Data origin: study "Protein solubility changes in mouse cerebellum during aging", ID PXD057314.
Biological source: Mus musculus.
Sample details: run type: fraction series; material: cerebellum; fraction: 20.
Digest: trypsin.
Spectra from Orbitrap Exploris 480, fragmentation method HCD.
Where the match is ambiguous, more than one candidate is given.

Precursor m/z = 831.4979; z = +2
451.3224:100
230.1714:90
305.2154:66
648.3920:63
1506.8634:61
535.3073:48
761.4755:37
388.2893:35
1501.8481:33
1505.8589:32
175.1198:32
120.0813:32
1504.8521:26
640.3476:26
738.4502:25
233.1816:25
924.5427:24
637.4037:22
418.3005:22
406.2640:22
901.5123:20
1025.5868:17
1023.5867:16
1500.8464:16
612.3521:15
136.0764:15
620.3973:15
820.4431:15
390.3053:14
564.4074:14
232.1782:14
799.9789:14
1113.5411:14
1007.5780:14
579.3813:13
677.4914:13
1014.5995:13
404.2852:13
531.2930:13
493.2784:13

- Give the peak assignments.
  451.3224 is y1 +K[TMTpro], 637.4037 is y2 +W, 738.4502 is y3 +T, 901.5123 is y4 +Y, 1014.5995 is y5 +I, 406.2640 is b1 +[TMTpro]-T, 535.3073 is b2 +E, 648.3920 is b3 +I, 761.4755 is b4 +I, 924.5427 is b5 +Y, 1025.5868 is b6 +T, 1007.5780 is b6-18, 620.3973 is a3, 136.0764 is imm(Y), 305.2154 is whole tag

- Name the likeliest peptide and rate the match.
  [TMTpro]-TEIIYTWK[TMTpro]
Conf.: 99%
Other candidates: none close

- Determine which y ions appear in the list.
  y1, y2, y3, y4 and y5.

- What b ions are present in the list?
  b1, b2, b3, b4, b5 and b6.

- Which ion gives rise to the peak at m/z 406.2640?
  That's b1 at m/z 406.2640, in other words the first residue (T), charge 1+.

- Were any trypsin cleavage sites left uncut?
  Missed sites: 0.